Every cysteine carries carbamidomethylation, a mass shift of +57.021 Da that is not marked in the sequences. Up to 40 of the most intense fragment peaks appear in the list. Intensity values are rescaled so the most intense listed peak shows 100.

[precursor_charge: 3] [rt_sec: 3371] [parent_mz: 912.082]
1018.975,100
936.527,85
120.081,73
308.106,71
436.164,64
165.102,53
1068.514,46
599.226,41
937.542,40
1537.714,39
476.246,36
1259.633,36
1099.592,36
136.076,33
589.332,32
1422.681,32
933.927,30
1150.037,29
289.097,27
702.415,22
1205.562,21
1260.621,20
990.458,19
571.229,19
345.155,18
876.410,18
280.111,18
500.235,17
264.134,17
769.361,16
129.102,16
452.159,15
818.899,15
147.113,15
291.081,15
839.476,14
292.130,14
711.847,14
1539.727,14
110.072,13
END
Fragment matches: H immonium 110.072, F immonium 120.081, y1-H2O 129.102, Y immonium 136.076, y1 147.113, internal QY-CO 264.134, a2 280.111, internal CQ 289.097, internal QY 292.130, b2 308.106, b3 436.164, internal CQY 452.159, y4 476.246, y5 589.332, b4 599.226, y6 702.415, y11++ 711.847, y12++ 769.361, y13++ 818.899, y7 839.476, y14++ 876.410, y15++ 933.927, y8 936.527, y16++ 990.458, y17++ 1018.975, y18++ 1068.514, y9 1099.592, y19++ 1150.037, y20-NH3++ 1205.562, y10 1259.633, y11 1422.681, y12 1537.714
Best hit: FCQYVGLDDVDYCYPHLLSNQK
How sure: secure
Alternative assignments: none found
Chemical formula: C122H176N30O38S2; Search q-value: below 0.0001; Residues whose order the peaks leave open: F1-C2, S19-Q21

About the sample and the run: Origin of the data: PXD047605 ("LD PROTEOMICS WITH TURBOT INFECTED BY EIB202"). This sample is of Scophthalmus maximus origin. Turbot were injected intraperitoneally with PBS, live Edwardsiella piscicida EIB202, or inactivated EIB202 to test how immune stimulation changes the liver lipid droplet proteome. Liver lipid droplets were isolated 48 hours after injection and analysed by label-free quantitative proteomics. The peptides come from proteins digested with trypsin. MS2 spectra: HCD, acquired on Q Exactive HF.